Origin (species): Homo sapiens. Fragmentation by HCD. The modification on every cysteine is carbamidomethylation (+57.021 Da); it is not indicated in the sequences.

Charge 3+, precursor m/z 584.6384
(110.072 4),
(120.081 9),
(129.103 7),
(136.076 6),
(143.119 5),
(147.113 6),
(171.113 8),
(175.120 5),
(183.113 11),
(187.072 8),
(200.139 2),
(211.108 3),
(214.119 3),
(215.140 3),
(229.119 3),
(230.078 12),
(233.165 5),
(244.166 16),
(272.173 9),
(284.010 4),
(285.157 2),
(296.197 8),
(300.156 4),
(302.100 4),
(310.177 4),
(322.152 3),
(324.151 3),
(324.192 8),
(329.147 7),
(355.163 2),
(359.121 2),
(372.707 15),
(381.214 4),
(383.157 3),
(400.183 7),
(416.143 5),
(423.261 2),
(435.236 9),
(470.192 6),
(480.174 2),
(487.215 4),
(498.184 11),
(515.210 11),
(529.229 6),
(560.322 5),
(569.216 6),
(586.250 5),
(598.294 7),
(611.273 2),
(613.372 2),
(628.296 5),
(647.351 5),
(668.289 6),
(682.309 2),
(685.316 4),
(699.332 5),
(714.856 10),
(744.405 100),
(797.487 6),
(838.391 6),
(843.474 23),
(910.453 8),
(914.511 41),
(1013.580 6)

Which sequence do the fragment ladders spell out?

With m/z 584.6384 and charge 3+, the precursor has a neutral mass of 1750.893 Da.

y series, C-terminal residue first, counted from water plus a proton (19.018):
y1 147.113: +128.095 = K
y2 310.177: +163.064 = Y
y3 423.261: +113.084 = L/I
y4 560.322: +137.061 = H
y5 647.351: +87.029 = S
y6 744.405: +97.054 = P
y7 843.474: +99.069 = V
y8 914.511: +71.037 = A
y9 1013.580: +99.069 = V
Delta mass, final y ion to intact peptide (MH+): 738.32 = a gap of unknown composition

b series | from N-terminus | start H+ (1.007):
b 211.108: +210.101 = a gap of unknown composition
b 324.192: +113.084 = L/I
b 381.214: +57.022 = G
b 838.391: +457.177 = a gap of unknown composition

b 381.214 plus y 1013.580 differs from the neutral mass plus two protons by 358.11 = a gap of unknown composition

So far the sequence reads [gap 210.101]LG[gap 358.11]VAVPSHLYK, with masses in place of the unread parts. L stands for leucine or isoleucine, which have the same mass.

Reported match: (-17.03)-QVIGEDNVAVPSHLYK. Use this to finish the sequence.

The gap of 210.101 is (-17.03)-QV, calculated 210.100.
The gap of 358.11 is EDN, calculated 358.112.
Its calculated mass is 1750.889 Da, and the precursor gives 1750.893.

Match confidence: 0.99
Annotation:
  110.07 Imm-H
  129.10 y1-H2O
  136.08 Imm-Y
  143.12 IG-CO internal
  147.11 y1
  171.11 IG internal
  183.11 a2
  187.07 GE internal
  211.11 b2
  214.12 NV internal
  230.08 DN internal
  285.16 NVA internal
  296.20 a3
  300.16 IGE internal
  302.10 GED internal
  310.18 y2
  322.15 PSH internal
  324.19 b3
  329.15 DNV internal
  359.12 EDN internal
  372.71 y6²⁺
  381.21 b4
  400.18 DNVA internal
  416.14 GEDN internal
  423.26 y3
  435.24 PSHL internal
  560.32 y4
  647.35 y5
  714.86 y13²⁺
  744.41 y6
  838.39 b8
  843.47 y7
  914.51 y8
  1013.58 y9